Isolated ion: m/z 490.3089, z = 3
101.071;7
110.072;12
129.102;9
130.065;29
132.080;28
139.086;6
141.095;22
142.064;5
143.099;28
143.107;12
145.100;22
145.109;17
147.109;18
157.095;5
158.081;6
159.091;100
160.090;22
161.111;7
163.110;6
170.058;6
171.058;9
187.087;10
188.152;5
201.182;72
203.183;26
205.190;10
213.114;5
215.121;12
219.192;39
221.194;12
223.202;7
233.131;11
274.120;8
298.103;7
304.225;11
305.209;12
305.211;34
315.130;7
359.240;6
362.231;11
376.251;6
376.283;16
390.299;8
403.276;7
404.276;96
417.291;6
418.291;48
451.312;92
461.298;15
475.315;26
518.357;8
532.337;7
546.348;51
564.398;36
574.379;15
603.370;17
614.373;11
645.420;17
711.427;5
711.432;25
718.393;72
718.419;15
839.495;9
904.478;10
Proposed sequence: [+304.2054]-IQVLPYK[+304.2054]
ID confidence: 0.90
Molecular formula: C56[13C]14H117N15[15N]2O16
Cleavages seen: 6 of 6
Protein's organism: Mus musculus
Fragment matches:
101.071;7 Q immonium
110.072;12 none
129.102;9 none
130.065;29 none
132.080;28 none
139.086;6 none
141.095;22 none
142.064;5 none
143.099;28 none
143.107;12 none
145.100;22 none
145.109;17 none
147.109;18 none
157.095;5 none
158.081;6 none
159.091;100 none
160.090;22 none
161.111;7 none
163.110;6 none
170.058;6 none
171.058;9 none
187.087;10 none
188.152;5 none
201.182;72 none
203.183;26 none
205.190;10 none
213.114;5 none
215.121;12 none
219.192;39 none
221.194;12 none
223.202;7 none
233.131;11 none
274.120;8 none
298.103;7 none
304.225;11 none
305.209;12 tag ion
305.211;34 none
315.130;7 none
359.240;6 none
362.231;11 none
376.251;6 none
376.283;16 none
390.299;8 a1
403.276;7 none
404.276;96 none
417.291;6 none
418.291;48 b1
451.312;92 y1
461.298;15 none
475.315;26 none
518.357;8 a2
532.337;7 none
546.348;51 b2
564.398;36 none
574.379;15 none
603.370;17 none
614.373;11 y2
645.420;17 b3
711.427;5 none
711.432;25 y3
718.393;72 none
718.419;15 none
839.495;9 none
904.478;10 none

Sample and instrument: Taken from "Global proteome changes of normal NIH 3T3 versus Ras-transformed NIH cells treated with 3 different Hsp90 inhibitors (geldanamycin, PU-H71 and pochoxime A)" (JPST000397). Organism of origin: Mus musculus. Experimental condition: material: cultured fibroblast cells; time: 24 h treatment; medium: DMEM with 10% fetal bovine serum; mixed in run: normal NIH-3T3 and Ras-transformed NIH-3T3 cells treated with vehicle (DMSO), geldanamycin, PU-H71 or pochoxime A. Enzyme: trypsin. Data were collected on TripleTOF 5600.